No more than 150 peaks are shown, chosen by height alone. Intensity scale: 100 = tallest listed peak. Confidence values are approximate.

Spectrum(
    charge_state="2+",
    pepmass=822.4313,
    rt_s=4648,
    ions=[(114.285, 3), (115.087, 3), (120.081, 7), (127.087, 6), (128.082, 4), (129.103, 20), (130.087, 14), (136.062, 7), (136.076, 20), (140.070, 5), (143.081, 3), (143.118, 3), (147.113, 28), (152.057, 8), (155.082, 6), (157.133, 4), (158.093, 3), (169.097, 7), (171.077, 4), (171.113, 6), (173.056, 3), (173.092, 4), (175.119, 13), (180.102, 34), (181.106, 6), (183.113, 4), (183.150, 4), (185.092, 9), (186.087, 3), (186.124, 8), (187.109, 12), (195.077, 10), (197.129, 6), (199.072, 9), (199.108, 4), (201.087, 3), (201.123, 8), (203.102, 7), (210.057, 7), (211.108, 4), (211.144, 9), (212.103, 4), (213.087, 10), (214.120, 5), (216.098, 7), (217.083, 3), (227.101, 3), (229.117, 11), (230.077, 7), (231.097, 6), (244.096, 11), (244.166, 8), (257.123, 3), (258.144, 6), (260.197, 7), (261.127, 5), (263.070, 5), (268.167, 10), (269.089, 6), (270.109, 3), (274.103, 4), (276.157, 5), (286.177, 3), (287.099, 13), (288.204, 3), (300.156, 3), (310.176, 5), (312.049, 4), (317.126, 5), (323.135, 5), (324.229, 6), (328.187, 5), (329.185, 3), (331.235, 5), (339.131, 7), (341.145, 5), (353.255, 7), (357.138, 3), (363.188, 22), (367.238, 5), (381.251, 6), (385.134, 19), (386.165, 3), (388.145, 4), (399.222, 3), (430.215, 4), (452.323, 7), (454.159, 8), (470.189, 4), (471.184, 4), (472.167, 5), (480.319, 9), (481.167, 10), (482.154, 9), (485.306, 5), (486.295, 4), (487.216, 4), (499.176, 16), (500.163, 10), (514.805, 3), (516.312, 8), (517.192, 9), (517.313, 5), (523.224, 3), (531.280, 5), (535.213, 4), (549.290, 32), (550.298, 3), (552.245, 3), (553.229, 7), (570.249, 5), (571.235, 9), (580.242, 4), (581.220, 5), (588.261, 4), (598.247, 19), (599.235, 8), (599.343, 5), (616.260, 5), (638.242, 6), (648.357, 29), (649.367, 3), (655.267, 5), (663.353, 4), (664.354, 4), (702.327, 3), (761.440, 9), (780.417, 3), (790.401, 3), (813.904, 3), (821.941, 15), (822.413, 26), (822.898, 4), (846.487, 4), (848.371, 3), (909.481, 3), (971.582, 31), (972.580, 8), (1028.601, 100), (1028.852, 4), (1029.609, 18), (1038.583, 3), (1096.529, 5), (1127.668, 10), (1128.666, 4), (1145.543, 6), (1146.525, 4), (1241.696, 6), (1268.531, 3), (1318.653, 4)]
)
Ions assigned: y1 = 147.113; y2 = 276.157; y3 = 363.188; y4 = 549.290; y5 = 648.357; y6 = 761.440; y8 = 971.582; y8++ = 486.295; y9 = 1028.601; y9++ = 514.805; y10 = 1127.668; y11 = 1241.696; b2 = 231.097; b5 = 517.192; b6 = 616.260; y1-H2O = 129.103; y1-NH3 = 130.087; y2-H2O = 258.144; y4-H2O = 531.280; b2-H2O = 213.087; b3-H2O = 270.109; b4-H2O = 385.134; b5-H2O = 499.176; b5-NH3 = 500.163; b6-H2O = 598.247; b6-NH3 = 599.235; b7-H2O = 655.267; a2 = 203.102; a6 = 588.261; parent-NH3++ = 813.904; internal-GP-CO = 127.087; internal-GP = 155.082; internal-GD = 173.056; internal-PL-CO = 183.150; internal-NV-CO = 186.124; internal-SE-H2O = 199.072; internal-PL = 211.144; internal-NV = 214.120; internal-SE = 217.083; internal-DN = 230.077; internal-GPL = 268.167; internal-TGD = 274.103; internal-VK(+58.01) = 286.177; internal-GDN = 287.099; internal-PLI = 324.229; internal-VGPL = 367.238; internal-GPLI = 381.251; internal-GDNV = 386.165; internal-TGDN = 388.145; y4 M+1 = 550.298; y5 M+1 = 649.367; y8 M+1 = 972.580; y9 M+1 = 1029.609; y10 M+1 = 1128.666
Peptide candidates:
- ETGDNVGPLIVK(+58.01)SEK, moderate
Neutral mass: 1642.848 Da

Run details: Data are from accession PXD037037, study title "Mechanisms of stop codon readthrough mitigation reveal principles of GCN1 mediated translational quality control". Organisms in this study: Caenorhabditis elegans and Homo sapiens. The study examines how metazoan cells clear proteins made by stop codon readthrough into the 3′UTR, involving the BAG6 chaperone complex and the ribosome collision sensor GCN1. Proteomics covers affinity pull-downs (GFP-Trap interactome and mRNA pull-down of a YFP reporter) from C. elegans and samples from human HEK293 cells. The protease used was trypsin. Spectra from Q Exactive HF, fragmentation method HCD.